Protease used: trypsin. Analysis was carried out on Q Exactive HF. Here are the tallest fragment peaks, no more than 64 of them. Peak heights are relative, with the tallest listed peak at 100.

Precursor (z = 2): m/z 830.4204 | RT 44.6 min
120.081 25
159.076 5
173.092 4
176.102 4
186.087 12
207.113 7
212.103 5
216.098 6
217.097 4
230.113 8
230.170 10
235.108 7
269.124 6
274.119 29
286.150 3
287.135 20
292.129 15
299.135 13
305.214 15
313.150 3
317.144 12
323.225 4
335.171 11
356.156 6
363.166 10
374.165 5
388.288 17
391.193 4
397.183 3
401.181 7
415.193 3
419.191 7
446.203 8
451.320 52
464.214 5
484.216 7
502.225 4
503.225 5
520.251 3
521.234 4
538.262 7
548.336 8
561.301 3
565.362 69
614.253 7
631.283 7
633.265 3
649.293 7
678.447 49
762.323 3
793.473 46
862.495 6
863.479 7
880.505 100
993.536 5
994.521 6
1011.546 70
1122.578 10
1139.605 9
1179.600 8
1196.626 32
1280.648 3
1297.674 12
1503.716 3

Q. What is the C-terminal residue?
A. K, lysine.

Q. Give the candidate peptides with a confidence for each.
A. {"FSGATGQMSDLNK[TMTpro]": "almost certain"}

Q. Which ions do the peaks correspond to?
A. [(880.505, "y_5"), (1011.546, "y_6"), (565.362, "y_2"), (451.320, "y_1"), (678.447, "y_3"), (793.473, "y_4"), (1196.626, "y_8"), (274.119, "b_3-H2O"), (120.081, "immonium F"), (287.135, "int(TGQ)"), (305.214, "tag ion"), (292.129, "b_3"), (1297.674, "y_9"), (186.087, "int(GQ)"), (317.144, "int(SGAT)"), (335.171, "a_4"), (363.166, "b_4"), (1122.578, "y_7-NH3"), (1139.605, "y_7"), (446.203, "b_5-H2O"), (230.113, "int(GAT)"), (1179.600, "y_8-NH3"), (548.336, "y_2-NH3"), (235.108, "b_2"), (207.113, "a_2"), (631.283, "b_7-H2O"), (649.293, "b_7"), (863.479, "y_5-NH3"), (862.495, "y_5-H2O"), (216.098, "int(SGA)"), (269.124, "int(TGQ-H2O)"), (994.521, "y_6-NH3"), (503.225, "b_6-H2O"), (212.103, "int(GAT-H2O)"), (993.536, "y_6-H2O"), (159.076, "int(TG)"), (464.214, "b_5"), (173.092, "int(AT)"), (521.234, "b_6"), (217.097, "b_2-H2O"), (762.323, "b_8-H2O"), (1280.648, "y_9-NH3"), (561.301, "y_7-H2O²⁺")]